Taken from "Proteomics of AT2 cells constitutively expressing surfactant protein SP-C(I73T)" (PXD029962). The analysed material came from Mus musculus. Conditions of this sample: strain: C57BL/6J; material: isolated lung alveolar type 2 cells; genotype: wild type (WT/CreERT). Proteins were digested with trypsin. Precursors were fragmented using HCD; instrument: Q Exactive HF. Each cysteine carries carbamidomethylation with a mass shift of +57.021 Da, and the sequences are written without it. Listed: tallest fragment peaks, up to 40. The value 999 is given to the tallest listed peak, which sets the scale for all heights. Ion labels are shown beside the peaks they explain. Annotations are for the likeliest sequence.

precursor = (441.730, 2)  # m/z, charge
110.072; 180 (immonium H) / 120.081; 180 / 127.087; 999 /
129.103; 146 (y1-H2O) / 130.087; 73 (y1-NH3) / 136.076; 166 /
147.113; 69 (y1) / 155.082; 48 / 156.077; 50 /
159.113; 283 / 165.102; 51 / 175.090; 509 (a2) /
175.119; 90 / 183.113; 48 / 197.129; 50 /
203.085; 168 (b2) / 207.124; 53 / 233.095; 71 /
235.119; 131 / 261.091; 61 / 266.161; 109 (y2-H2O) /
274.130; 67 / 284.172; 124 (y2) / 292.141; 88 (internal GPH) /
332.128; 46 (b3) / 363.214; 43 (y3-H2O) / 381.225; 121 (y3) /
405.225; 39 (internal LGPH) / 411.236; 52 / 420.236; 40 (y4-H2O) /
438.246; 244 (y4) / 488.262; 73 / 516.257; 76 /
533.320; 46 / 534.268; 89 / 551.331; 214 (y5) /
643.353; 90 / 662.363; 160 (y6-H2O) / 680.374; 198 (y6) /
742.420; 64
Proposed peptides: {"AMELGPHK": 0.99}
Modified residues: none
Molecular formula: C38H63N11O11S
Share of listed intensity explained: 48%
Bonds covered: 6 of 7
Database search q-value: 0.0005
Source protein: Carbonyl reductase [NADPH] 2 (Cbr2, P08074)
Residues: 164-171